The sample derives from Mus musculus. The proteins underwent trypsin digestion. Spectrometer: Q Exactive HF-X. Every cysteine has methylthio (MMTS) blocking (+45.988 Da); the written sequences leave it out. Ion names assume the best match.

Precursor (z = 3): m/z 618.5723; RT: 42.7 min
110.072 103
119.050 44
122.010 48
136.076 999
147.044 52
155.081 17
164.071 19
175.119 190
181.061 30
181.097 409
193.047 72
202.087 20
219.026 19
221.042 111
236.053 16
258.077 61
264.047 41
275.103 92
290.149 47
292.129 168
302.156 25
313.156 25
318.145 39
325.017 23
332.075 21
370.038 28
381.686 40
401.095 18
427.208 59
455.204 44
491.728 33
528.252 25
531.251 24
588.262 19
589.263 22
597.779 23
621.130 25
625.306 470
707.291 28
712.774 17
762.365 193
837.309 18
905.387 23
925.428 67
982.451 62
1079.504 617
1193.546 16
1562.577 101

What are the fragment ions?
136.076 → imm Y
1079.504 → y9
625.306 → y5
762.365 → y6
175.119 → y1
292.129 → b2
221.042 → int CA
110.072 → imm H
1562.577 → y13
275.103 → b2-NH3
193.047 → int CA-CO
925.428 → y7
982.451 → y8
427.208 → y3
290.149 → y2
455.204 → int PGYH
264.047 → int CN
381.686 → y6²⁺
318.145 → int PGY
491.728 → y8²⁺
370.038 → int CAC
707.291 → y12²⁺
528.252 → y4
313.156 → y5²⁺
531.251 → y9-H2O²⁺
837.309 → y14-NH3²⁺
155.081 → int PG
236.053 → int CN-CO
1193.546 → y10

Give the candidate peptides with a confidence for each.
- YQCACNPGYHPTHDR (near certain, 99%)